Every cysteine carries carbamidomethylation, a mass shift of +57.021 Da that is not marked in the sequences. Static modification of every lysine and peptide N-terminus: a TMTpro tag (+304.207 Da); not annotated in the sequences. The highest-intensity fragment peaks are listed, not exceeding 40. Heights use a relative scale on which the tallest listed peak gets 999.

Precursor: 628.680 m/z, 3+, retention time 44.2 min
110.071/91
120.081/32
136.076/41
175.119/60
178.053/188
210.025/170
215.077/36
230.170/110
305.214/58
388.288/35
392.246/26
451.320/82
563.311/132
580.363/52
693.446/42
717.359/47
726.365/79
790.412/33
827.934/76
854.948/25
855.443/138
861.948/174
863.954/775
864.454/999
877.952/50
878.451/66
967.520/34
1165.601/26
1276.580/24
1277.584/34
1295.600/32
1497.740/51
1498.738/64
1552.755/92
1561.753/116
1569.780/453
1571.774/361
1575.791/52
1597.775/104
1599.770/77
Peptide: SGNPTRNCLEK [0.90]
Modifications: only the fixed ones
Chemical formula: C66[13C]14H136N20[15N]4O25S
Theoretical neutral mass: 1883.0180 Da
Share of listed intensity explained: 9%
Protein match: Cystathionine gamma-lyase (Cth, Q8VCN5)
Position in protein: 62-72
Protein's organism: Mus musculus
Measured neutral mass: 1883.018 Da
Explained peaks:
563.311 b3
451.320 y1
305.214 intact tag
580.363 y2
717.359 b10++
693.446 y3
967.520 y5
392.246 b1

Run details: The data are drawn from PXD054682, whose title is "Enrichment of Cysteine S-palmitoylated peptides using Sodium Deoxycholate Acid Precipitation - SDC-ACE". The study's record names Acyrthosiphon pisum and Mus musculus. Experimental condition: material: tissue membrane protein fraction (pooled TMT mix of six tissues); tmt channels: kidney, heart, brain, liver, brown adipose tissue, white adipose tissue (2 replicates each), tissue mixture; extract: SDC-ACE enriched de-palmitoylated peptides; method: TMTpro labelling, high pH RP fractionation, Orbitrap Exploris 480, HCD; fraction: high pH fraction 05. Proteolytic enzyme: trypsin. The spectra were recorded with HCD fragmentation.